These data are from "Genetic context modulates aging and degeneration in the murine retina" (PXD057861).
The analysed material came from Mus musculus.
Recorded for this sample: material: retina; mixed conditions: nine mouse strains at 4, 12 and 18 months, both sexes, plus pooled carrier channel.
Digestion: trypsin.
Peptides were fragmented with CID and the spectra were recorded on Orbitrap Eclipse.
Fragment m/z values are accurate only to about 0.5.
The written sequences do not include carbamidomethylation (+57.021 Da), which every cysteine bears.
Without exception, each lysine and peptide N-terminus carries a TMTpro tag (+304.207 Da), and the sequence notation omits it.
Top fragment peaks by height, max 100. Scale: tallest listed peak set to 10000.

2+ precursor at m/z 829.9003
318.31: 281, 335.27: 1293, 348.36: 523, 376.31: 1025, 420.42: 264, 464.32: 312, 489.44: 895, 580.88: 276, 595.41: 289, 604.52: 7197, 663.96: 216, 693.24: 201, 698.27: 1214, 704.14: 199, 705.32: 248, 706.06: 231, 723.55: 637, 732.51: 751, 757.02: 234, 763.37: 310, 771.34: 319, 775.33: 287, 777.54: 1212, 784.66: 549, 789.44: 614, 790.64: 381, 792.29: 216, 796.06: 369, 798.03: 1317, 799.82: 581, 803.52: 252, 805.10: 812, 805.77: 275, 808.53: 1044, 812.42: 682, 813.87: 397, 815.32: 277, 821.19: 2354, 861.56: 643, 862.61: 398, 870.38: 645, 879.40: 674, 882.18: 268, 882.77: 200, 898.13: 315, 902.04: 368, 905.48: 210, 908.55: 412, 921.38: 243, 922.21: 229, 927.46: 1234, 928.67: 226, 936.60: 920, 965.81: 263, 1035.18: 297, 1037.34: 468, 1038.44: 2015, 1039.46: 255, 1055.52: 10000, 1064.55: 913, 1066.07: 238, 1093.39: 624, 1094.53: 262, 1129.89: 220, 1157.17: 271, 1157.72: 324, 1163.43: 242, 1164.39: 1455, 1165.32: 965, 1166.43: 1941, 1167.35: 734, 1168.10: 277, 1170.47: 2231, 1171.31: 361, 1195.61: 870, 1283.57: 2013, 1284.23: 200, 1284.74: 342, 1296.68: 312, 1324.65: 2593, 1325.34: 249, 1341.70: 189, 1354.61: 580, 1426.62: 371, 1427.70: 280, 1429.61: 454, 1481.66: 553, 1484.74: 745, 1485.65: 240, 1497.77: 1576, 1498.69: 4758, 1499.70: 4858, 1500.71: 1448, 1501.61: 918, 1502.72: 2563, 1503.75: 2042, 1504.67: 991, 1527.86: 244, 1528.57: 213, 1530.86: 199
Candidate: ALDQGFQMECR 99%
Chemical formula: C63[13C]7H112N18[15N]2O22S2 | Source protein: Retinal guanylyl cyclase 1 (Gucy2e, P52785) | Location: 1033-1043 | Protein's organism: Mus musculus | Neutral mass: 1657.786 Da | Residues whose order the peaks leave open: none
Fragment ions: 335.27 is y(2) | 348.36 is a(1) | 376.31 is b(1) | 489.44 is b(2) | 595.41 is y(4) | 604.52 is b(3) | 705.32 is y(5)-H2O | 732.51 is b(4) | 789.44 is b(5) | 821.19 is parent-H2O^2+ | 870.38 is y(6) | 908.55 is a(6) | 927.46 is y(7) | 936.60 is b(6) | 1038.44 is y(8)-NH3 | 1039.46 is y(8)-NH3 M+1 | 1055.52 is y(8) | 1064.55 is b(7) | 1170.47 is y(9) | 1171.31 is y(9) M+1 | 1195.61 is b(8) | 1283.57 is y(10) | 1324.65 is b(9) | 1484.74 is b(10) | 1485.65 is b(10) M+1